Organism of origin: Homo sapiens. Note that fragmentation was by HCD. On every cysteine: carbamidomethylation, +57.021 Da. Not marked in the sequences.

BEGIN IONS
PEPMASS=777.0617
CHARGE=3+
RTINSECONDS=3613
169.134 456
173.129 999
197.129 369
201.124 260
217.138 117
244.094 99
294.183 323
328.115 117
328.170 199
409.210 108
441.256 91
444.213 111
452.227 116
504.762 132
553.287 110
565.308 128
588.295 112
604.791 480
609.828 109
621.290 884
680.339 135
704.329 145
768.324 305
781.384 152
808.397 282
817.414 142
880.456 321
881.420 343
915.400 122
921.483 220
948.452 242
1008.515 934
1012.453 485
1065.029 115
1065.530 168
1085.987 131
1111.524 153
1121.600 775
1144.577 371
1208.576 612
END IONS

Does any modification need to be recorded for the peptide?
Yes, modified as follows: oxidation on M15.

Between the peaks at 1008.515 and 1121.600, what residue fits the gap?
The match is leucine or isoleucine (L/I): gap 113.085, residue mass 113.084.

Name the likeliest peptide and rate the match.
SINELSHVQIPVMLM(+15.99)PDDFK (prob. 0.99)

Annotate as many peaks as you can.
y2+ +FK = 294.183, y3+ +D = 409.210, y5+ +PD = 621.290, y6+ +M(+15.99) = 768.324, y8+ +ML = 1012.453, y9+ +V = 1111.524, y10+ +P = 1208.576, y10++ = 604.791, y18++ = 1065.029, b2+ +SI = 201.124, b4+ +NE = 444.213, b7+ +LSH = 781.384, b8+ +V = 880.456, b9+ +Q = 1008.515, b9++ = 504.762, b10+ +I = 1121.600, b11++ +P = 609.828, y6-CH4SO+ = 704.329, y7-CH4SO+ = 817.414, y8-CH4SO+ = 948.452, y10-CH4SO+ = 1144.577, a2+ = 173.129, internal PV-CO = 169.134, internal PV = 197.129, internal NE = 244.094, internal PDD = 328.115, internal PVM = 328.170, internal IPVM = 441.256, internal SHVQ = 452.227, internal PVMLM(+15.99) = 588.295, y18++ 13C = 1065.530

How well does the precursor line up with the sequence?
Theoretical m/z 777.0571; mass error +6.0 ppm.

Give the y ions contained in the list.
y2, y3, y5, y6, y8, y9, y10 and y18.